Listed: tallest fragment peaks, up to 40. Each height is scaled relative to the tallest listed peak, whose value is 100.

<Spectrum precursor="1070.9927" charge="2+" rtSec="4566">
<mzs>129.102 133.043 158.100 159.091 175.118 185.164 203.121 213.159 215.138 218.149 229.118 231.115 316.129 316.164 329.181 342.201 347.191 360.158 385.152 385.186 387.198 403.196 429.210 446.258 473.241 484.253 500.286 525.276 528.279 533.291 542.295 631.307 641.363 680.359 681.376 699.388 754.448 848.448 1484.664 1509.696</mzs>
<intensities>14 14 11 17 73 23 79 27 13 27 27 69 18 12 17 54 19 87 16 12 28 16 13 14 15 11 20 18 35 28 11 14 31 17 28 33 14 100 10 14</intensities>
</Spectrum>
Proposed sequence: MVELC(+57.02)SEDDTLPAFSVEAK (99%)
Modified residues: carbamidomethylation on C5
Formula: C91H145N21O34S2
Theoretical neutral mass: 2139.9704 Da
Precursor mass error: +0.2 ppm
Source protein: IgGFc-binding protein (FCGBP, Q9Y6R7)
Taxon: Homo sapiens
Fragment assignments: 848.448 = y8; 360.158 = b3; 203.121 = a2; 231.115 = b2; 342.201 = internal-VEL; 533.291 = y5; 218.149 = y2; 229.118 = internal-VE; 347.191 = y3; 329.181 = y3-H2O; 680.359 = y6; 403.196 = internal-PAFS; 473.241 = b4; 129.102 = y1-H2O; 133.043 = C(cam) immonium; 446.258 = y4; 631.307 = internal-PAFSVE; 215.138 = internal-TL; 316.164 = internal-PAF

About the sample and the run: This one is from Homo sapiens. Experimental condition: clinical group: histologically normal; time: adult; material: rectum; extract: basic reversed-phase peptide fractionation; method: basic reversed-phase fractionation, LTQ Orbitrap Elite; fraction: 09. MS/MS fragmentation: HCD.